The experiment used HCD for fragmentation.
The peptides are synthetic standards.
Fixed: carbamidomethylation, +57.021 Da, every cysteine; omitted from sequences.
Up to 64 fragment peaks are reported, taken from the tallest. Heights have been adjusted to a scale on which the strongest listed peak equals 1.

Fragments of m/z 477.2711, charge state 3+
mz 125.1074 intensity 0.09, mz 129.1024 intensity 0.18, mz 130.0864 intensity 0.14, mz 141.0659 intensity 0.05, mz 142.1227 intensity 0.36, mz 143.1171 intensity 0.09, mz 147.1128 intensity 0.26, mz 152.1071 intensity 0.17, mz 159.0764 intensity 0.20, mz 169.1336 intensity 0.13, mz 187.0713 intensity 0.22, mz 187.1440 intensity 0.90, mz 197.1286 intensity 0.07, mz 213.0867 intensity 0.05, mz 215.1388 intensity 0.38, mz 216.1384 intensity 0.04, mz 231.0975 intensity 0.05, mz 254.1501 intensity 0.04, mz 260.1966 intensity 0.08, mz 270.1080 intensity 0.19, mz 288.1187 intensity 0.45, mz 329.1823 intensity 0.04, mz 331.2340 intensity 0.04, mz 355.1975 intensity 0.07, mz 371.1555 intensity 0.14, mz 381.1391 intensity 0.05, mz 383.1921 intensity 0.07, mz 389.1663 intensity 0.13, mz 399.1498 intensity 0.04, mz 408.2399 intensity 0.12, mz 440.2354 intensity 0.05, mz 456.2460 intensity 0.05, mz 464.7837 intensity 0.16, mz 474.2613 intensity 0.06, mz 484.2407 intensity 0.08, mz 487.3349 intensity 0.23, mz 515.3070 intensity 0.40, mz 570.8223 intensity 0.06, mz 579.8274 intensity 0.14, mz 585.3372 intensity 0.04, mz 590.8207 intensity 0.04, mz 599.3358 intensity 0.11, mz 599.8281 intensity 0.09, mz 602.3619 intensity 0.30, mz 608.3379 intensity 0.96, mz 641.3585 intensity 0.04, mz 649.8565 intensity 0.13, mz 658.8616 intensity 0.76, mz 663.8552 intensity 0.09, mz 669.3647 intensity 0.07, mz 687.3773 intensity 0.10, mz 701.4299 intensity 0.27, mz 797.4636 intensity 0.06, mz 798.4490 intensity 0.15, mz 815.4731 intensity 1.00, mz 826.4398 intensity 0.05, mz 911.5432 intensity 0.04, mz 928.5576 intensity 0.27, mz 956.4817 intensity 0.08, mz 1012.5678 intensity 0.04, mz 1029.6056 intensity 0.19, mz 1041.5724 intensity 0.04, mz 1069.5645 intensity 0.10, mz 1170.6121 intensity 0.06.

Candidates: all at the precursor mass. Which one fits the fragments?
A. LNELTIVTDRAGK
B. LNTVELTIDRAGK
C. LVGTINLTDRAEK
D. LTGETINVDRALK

Best fit: D

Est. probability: 0.99
Assignments: y1 +K 147.11, y2 +L 260.20, y3 +A 331.23, y4 +R 487.33, y5 +D 602.36, y6 +V 701.43, y7 +N 815.47, y7^2 408.24, y8 +I 928.56, y8^2 464.78, y9 +T 1029.61, y9^2 515.31, y10^2 +E 579.83, y11^2 +G 608.34, y12^2 +T 658.86, b2 +LT 215.14, b11 1170.61, y1-18 129.10, y1-17 130.09, y5-17 585.34, y7-18 797.46, y7-17 798.45, y10-18^2 570.82, y11-18^2 599.34, y11-17^2 599.83, y12-18^2 649.86, b2-18 197.13, b3-18 254.15, b4-18 383.19, b5-18 484.24, a2 187.14, internal TG-18 141.07, internal TG 159.08, internal GE 187.07, internal ET-18 213.09, internal ET 231.10, internal TGE-18 270.11, internal TGE 288.12, internal TIN 329.18, internal TGET 389.17